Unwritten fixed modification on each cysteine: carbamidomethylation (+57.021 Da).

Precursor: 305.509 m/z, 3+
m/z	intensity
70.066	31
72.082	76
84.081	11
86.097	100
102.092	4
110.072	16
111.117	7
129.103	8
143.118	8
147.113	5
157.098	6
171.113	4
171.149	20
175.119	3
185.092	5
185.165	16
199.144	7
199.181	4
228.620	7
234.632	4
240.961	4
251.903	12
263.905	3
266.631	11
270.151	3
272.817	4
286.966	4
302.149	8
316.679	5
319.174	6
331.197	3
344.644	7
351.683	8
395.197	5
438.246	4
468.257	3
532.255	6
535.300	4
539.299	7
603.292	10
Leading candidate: LVVAHM[Oxidation]TK
Confidence in the match: 0.95
Calculated monoisotopic mass: 913.5055 Da
Residues whose order the peaks leave open: L1-V2, M6-T7
Ion assignments:
V immonium 72.082
K-NH3 immonium 84.081
L/I immonium 86.097
H immonium 110.072
y1-H2O+ 129.103
int. VA-CO 143.118
y1+ 147.113
int. VA 171.113
int. VV-CO 171.149
a2+ 185.165
int. VV 199.144
y4-CH4SO++ 234.632
y4++ 266.631
y5-CH4SO++ 270.151
y5++ 302.149
y3-CH4SO+ 331.197
y6++ 351.683
y3+ 395.197
y4-CH4SO+ 468.257
y4+ 532.255
y5+ 603.292

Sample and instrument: Origin (species): Homo sapiens. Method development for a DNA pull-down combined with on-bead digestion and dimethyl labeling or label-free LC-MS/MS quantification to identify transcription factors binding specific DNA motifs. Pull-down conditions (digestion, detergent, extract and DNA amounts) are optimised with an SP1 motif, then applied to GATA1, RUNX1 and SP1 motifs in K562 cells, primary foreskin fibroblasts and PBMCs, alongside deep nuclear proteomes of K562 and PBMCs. Conditions of this sample: treatment: SP1 motif DNA; method: label-free. Digestion protease: trypsin. Fragmentation = HCD.